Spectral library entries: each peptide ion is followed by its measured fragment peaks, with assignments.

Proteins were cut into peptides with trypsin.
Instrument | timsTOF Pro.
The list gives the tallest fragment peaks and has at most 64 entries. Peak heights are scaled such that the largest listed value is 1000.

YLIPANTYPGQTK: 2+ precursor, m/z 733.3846
249.160;83 [a2]
272.167;26
277.157;84 [b2]
339.163;20
366.182;40
373.159;14
379.139;18
390.244;34 [b3]
433.238;12 [y4]
473.226;13
513.265;15 [y5-NH3]
518.296;12
529.227;17
530.286;215 [y5]
530.765;16
531.239;55
539.270;27
539.773;42
541.552;16
542.261;17
544.558;12
547.246;39 [int(PANTY)]
558.315;14 [b5]
565.258;14
576.560;22
586.801;22 [y11-NH3^2]
591.237;16
595.808;12
596.316;24
629.267;18
634.528;14
655.336;29 [b6-NH3]
667.281;16
691.345;12
693.351;71 [y6]
699.383;17
717.901;27
724.866;69 [p-NH3^2]
773.428;13 [b7]
794.399;71 [y7]
850.396;13
873.400;15
890.402;19
908.008;12
908.441;133 [y8]
912.411;30
918.470;14 [b8-H2O]
923.405;13
925.369;18
931.446;28
948.434;19
975.413;12
979.491;95 [y9]
1021.488;19
1058.497;47
1061.527;21
1075.349;20
1075.784;24
1076.528;1000 [y10]
1078.156;13
1166.560;16
1189.608;120 [y11]
1190.628;80
1465.775;96
Match confidence: 0.99

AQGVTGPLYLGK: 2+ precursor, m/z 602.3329
238.121;84
301.151;62
317.218;55 [y3]
320.170;95
328.197;186
341.219;99
397.746;115
406.173;57
425.718;72
426.204;109
430.663;87
458.278;55
474.272;93
480.286;139 [y4]
480.659;77
481.281;73
483.662;60
496.664;72
497.315;72
499.235;62
505.273;79
514.661;74
516.315;59
520.281;57
525.299;53
526.647;135
532.285;99
537.262;91
539.318;100
543.293;99
557.813;81 [y11-H2O^2]
559.804;72
572.298;63
575.280;133
582.369;57
591.276;74
593.373;73 [y5]
615.255;87
628.351;108
630.282;80
636.328;54
645.350;54
660.372;134
688.345;93
690.418;153 [y6]
715.374;69
747.439;723 [y7]
748.429;83
757.426;89
774.401;76
801.442;338
825.419;53
848.480;1000 [y8]
859.476;68
870.518;88
916.456;54
947.550;132 [y9]
974.402;59
986.548;114 [y10-H2O]
1004.574;951 [y10]
1022.426;86
1033.517;53
1115.596;317 [y11-NH3]
1142.584;288
Match confidence: 0.99

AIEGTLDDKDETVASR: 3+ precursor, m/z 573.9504
262.148;23 [y2]
333.195;29
359.157;17 [int(DDK)]
364.126;21
426.222;16
432.258;25 [y4]
442.192;17
443.678;23
443.962;17
453.237;28 [y8^2]
463.586;30
470.826;31
474.185;36
480.207;21
498.225;14
502.210;15
516.221;16
530.739;25
533.303;41 [y5]
558.759;28
559.251;53 [y10-H2O^2]
567.402;18
587.320;22
596.240;20
606.783;14
624.281;14
645.290;17
662.344;36 [y6]
675.541;15
685.322;15 [b13-H2O^2]
688.307;13
703.266;26
706.624;17
711.195;15
718.318;14
734.282;13
737.837;21
746.344;20
750.349;45
750.839;87
759.852;66 [y14-NH3^2]
770.862;21
778.378;24
779.371;43
824.900;34 [y15^2]
856.372;14
868.389;17
875.376;26
905.461;27 [y8]
906.474;50
975.423;17
1005.444;43
1020.486;94 [y9]
1086.440;15
1105.456;19
1135.520;226 [y10]
1137.518;22
1187.541;18 [b11]
1248.576;128
1249.599;78
1388.668;23 [y13-H2O]
1406.665;409 [y13]
1517.693;326 [y14-H2O]
1535.708;1000 [y14]
Match confidence: 0.99